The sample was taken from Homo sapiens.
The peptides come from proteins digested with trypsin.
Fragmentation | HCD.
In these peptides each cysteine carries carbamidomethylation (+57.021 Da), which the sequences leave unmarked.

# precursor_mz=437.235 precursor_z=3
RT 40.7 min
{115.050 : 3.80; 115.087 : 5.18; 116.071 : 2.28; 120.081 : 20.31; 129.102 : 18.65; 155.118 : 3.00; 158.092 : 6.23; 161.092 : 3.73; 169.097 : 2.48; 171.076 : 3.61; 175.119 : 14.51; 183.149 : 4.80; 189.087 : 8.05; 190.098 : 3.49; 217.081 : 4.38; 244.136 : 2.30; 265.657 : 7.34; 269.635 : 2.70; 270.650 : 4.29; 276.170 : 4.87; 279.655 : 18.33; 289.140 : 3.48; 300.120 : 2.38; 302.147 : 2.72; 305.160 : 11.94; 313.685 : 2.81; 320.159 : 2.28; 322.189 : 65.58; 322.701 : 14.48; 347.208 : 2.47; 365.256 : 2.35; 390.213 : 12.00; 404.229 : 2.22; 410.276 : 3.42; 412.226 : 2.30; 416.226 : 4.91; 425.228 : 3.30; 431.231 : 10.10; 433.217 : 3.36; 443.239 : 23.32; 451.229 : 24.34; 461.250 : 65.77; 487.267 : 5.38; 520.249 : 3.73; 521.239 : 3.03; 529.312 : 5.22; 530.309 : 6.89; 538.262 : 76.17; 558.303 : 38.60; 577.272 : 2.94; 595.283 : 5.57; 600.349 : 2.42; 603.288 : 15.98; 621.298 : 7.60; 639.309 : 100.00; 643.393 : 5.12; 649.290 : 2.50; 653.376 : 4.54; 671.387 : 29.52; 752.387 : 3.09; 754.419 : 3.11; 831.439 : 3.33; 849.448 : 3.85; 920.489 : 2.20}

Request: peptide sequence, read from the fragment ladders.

Given a precursor m/z of 437.235 and a charge of 3+, the neutral mass equals 1308.683 Da.

y series, C-terminal end first, starting from the mass of water plus a proton (19.018):
y1 175.119: +156.101 = R
y2 322.189: +147.070 = F
y3 451.229: +129.040 = E
y4 538.262: +87.033 = S
y5 639.309: +101.047 = T
y6 752.387: +113.078 = L/I
y7 849.448: +97.061 = P
y8 920.489: +71.041 = A
Taking the last y ion from MH+ leaves 389.20 = a gap that this step does not resolve

Beginning at a proton (1.007), read the b ions from the N-terminus:
b 115.050: +114.043 = tentatively N, or G + G
b 390.213: +275.163 = a gap consistent with F + K
b 461.250: +71.037 = A
b 558.303: +97.053 = P
b 671.387: +113.084 = L/I

What the steps support is <114.043><275.163>APLTSEFR; they leave the rest open. Any L could be I.

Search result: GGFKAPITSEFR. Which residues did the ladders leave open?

GG weighs 114.043, for the gap of 114.043.
FK weighs 275.163, for the gap of 275.163.
Total: 1308.683 Da calculated, 1308.683 Da from the precursor.

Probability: 99%
Fragment annotation: 175.119: y1, 322.189: y2, 451.229: y3, 538.262: y4, 269.635: y4++, 639.309: y5, 320.159: y5++, 752.387: y6, 849.448: y7, 425.228: y7++, 920.489: y8, 115.050: b2, 390.213: b4, 461.250: b5, 558.303: b6, 279.655: b6++, 671.387: b7, 158.092: y1-NH3, 305.160: y2-NH3, 433.217: y3-H2O, 520.249: y4-H2O, 521.239: y4-NH3, 621.298: y5-H2O, 831.439: y7-H2O, 443.239: b5-H2O, 270.650: b6-H2O++, 653.376: b7-H2O, 754.419: b8-H2O, 530.309: a6, 643.393: a7, 431.231: prec-H2O+++, 161.092: internal TS-CO, 169.097: internal AP, 171.076: internal TS-H2O, 189.087: internal TS, 217.081: internal SE, 276.170: internal FK, 347.208: internal FKA, 404.229: internal GFKA, 410.276: internal KAPI, 120.081: imm. F